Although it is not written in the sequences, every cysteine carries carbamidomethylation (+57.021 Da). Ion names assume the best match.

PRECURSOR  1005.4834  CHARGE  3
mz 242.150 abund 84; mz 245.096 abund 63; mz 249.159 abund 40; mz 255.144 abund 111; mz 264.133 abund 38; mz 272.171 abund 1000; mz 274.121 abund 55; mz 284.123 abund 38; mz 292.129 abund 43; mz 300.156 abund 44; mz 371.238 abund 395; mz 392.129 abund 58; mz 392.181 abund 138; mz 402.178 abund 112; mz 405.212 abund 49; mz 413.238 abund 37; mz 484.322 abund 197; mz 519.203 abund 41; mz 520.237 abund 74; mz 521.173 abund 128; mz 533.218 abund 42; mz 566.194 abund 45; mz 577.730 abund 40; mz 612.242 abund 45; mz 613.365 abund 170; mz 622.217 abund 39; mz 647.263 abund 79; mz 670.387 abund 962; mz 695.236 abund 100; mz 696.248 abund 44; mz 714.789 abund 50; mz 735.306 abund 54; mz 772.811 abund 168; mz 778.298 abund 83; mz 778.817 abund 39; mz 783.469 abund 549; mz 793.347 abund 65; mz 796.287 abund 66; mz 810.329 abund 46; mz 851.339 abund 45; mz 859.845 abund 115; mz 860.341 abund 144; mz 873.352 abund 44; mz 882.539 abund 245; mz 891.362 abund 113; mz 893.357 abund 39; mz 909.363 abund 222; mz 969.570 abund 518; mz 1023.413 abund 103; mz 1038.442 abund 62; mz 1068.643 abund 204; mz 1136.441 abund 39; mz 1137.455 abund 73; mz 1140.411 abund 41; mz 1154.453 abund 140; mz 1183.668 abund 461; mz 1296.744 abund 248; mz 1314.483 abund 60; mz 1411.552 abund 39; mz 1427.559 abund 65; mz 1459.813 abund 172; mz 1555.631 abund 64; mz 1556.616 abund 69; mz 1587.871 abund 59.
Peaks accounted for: 272.171 (y2) | 371.238 (y3) | 484.322 (y4) | 613.365 (y5) | 670.387 (y6) | 783.469 (y7) | 882.539 (y8) | 969.570 (y9) | 1068.643 (y10) | 1183.668 (y11) | 1296.744 (y12) | 1459.813 (y13) | 1587.871 (y14) | 566.194 (b5) | 695.236 (b6) | 796.287 (b7) | 909.363 (b8) | 1023.413 (b9) | 1154.453 (b10) | 1314.483 (b11) | 1427.559 (b12) | 1555.631 (b13) | 255.144 (y2-NH3) | 891.362 (b8-H2O) | 1136.441 (b10-H2O) | 242.150 (int LQ) | 245.096 (int PM(+15.99)) | 264.133 (int QY-CO) | 274.121 (int CL) | 292.129 (int QY) | 300.156 (int LGE) | 392.129 (int PM(+15.99)M(+15.99)) | 392.181 (int YLD) | 402.178 (int CLQ) | 405.212 (int LQY) | 413.238 (int LGEL) | 519.203 (int INMC) | 520.237 (int QYLD) | 521.173 (int PM(+15.99)M(+15.99)E) | 533.218 (int MCLQ) | 622.217 (int PM(+15.99)M(+15.99)ET) | 735.306 (int PM(+15.99)M(+15.99)ETI) | 696.248 (b6+i) | 1556.616 (b13+i)
Putative peptide: SSPM(+15.99)M(+15.99)ETINMCLQYLDVSVLGELVPR (99%)
Mods: oxidation on M4 and oxidation on M5 | Formula: C128H212N32O43S4 | Share of listed intensity explained: 85% | Protein match: Proteasome adapter and scaffold protein ECM29 (ECPAS, Q5VYK3) | Residues: 1337-1362 | Taxon: Homo sapiens | Residues the ladder does not order: S1-M5, P25-R26

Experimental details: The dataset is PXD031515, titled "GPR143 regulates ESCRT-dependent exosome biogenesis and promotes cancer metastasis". Origin (species): Homo sapiens. Note that the instrument was Q Exactive.